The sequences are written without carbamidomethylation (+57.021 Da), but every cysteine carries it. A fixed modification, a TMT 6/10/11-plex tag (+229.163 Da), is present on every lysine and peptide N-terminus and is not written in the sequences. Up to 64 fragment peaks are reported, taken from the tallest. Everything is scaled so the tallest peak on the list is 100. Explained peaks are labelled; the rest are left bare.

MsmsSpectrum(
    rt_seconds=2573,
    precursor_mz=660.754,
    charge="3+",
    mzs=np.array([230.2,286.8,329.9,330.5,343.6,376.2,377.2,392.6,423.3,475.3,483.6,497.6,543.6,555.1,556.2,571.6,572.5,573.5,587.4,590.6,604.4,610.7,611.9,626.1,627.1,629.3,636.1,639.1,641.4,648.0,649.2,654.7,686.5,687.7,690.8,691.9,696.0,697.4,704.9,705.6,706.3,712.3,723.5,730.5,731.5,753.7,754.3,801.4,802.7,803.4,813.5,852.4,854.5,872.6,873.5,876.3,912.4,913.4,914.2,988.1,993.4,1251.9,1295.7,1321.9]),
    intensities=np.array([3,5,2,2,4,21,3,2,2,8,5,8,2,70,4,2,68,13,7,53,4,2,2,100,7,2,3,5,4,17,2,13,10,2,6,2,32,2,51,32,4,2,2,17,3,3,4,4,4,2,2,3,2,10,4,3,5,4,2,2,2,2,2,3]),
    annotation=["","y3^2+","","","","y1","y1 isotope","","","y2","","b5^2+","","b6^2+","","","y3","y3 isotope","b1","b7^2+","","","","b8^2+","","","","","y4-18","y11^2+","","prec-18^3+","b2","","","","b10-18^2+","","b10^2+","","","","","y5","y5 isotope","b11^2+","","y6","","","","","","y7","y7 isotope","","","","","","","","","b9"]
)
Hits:
1. KVPPIDAAASPVK (very high)
Modified residues: only the fixed ones
Chemical formula: C83[13C]12H161N18[15N]3O23
Calculated monoisotopic mass: 1979.2388 Da
Share of listed intensity explained: 79%
Cleavages seen: 10 of 12
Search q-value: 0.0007
Source protein: E3 ubiquitin-protein ligase RNF213 (Rnf213, E9Q555)
Taxon: Mus musculus
Precursor neutral mass: 1979.240 Da

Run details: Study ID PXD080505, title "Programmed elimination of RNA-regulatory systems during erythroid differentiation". Organisms in this study: Homo sapiens and Mus musculus. The sample: material: sorted blood reticulocytes; method: TMT multiplexed, SPS-MS3 with FAIMS; fraction: BPRP fraction 02. Protein digestion was performed with trypsin. Fragmentation | CID. Fragment masses are of low resolution, good to about 0.5 m/z.